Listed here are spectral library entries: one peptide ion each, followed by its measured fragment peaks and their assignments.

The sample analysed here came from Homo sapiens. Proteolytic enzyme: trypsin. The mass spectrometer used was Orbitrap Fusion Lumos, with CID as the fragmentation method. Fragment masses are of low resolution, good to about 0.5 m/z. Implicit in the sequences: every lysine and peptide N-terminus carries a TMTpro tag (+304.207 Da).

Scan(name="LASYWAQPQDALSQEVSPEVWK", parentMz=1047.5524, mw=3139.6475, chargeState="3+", data={451.32: (24, "y1"), 482.04: (11, "y5²⁺"), 637.46: (57, "y2"), 638.43: (19, "y2 M+1"), 736.56: (12, "y3"), 739.48: (9, "b4"), 768.51: (8, "b11²⁺"), 769.21: 8, 825.28: (11, "b12²⁺"), 865.58: (8, "y4"), 869.46: 12, 925.47: (14, "b5"), 926.52: (9, "b5 M+1"), 962.58: (83, "y5"), 963.60: (51, "y5 M+1"), 964.70: 8, 968.48: 16, 969.54: 10, 971.68: 9, 988.14: (8, "b15-H2O²⁺"), 989.01: 8, 996.73: (45, "b15²⁺ or b6"), 997.62: 71, 998.54: 16, 1000.89: 8, 1009.31: (29, "y15²⁺"), 1010.29: 18, 1016.11: 10, 1017.96: 9, 1021.57: 9, 1023.70: 9, 1028.71: 10, 1029.85: 12, 1031.64: (8, "y6-H2O"), 1032.63: (16, "y6-NH3"), 1035.95: 8, 1055.49: 10, 1073.97: 9, 1081.73: 9, 1090.77: 27, 1091.79: 10, 1123.67: 8, 1124.63: (100, "b7"), 1125.64: (75, "b7 M+1"), 1126.59: 20, 1128.76: 8, 1133.43: 10, 1134.59: 8, 1144.76: 9, 1148.70: (20, "y7"), 1149.72: (14, "y7 M+1"), 1150.71: 8, 1244.23: 8, 1253.00: (23, "b20²⁺"), 1253.79: 17, 1278.77: 8, 1346.03: (21, "b21²⁺"), 1346.87: 16, 1349.72: (11, "b9"), 1492.86: (9, "y10"), 1493.85: 13, 1535.79: (9, "b11"), 1648.86: (9, "b12"), 1649.87: 19})
Certainty: near certain

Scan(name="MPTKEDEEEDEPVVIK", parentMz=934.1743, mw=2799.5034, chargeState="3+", data={305.19: 16, 376.27: 23, 404.30: 86, 418.32: 24, 436.30: (21, "b1"), 451.35: (52, "y1"), 505.39: (17, "a2"), 564.46: (31, "y2"), 567.42: 93, 618.47: 35, 655.93: (33, "b6²⁺"), 660.47: 18, 663.53: (22, "y3"), 725.61: 51, 746.49: 67, 753.49: 100, 784.96: (21, "b8²⁺"), 792.44: 18, 803.51: (16, "y11²⁺"), 817.57: 70, 821.45: 29, 827.47: 16, 849.62: (20, "b9²⁺"), 859.60: (68, "y5"), 884.32: 32, 890.54: 29, 900.88: 19, 902.54: 35, 903.60: 18, 906.21: 29, 907.12: (87, "b10²⁺"), 907.94: 26, 912.45: 23, 913.53: 52, 915.95: 17, 916.61: 67, 917.61: 23, 922.02: 22, 925.32: 56, 970.60: (20, "y6-H2O"), 971.62: (94, "b11²⁺"), 972.42: 21, 988.60: (36, "y6"), 1019.73: 19, 1024.12: 16, 1069.73: (36, "b13²⁺"), 1076.61: 28, 1115.68: 21, 1118.90: (37, "b14²⁺"), 1119.65: 23, 1175.80: (29, "b15²⁺"), 1183.03: (25, "y15²⁺"), 1183.78: 19, 1193.66: 16, 1320.39: 38, 1321.38: 31, 1322.41: 25, 1323.45: 66, 1324.32: 22, 1706.97: 23, 1707.93: 18, 1710.92: 18, 1711.89: 34, 1712.89: 31})
Certainty: near certain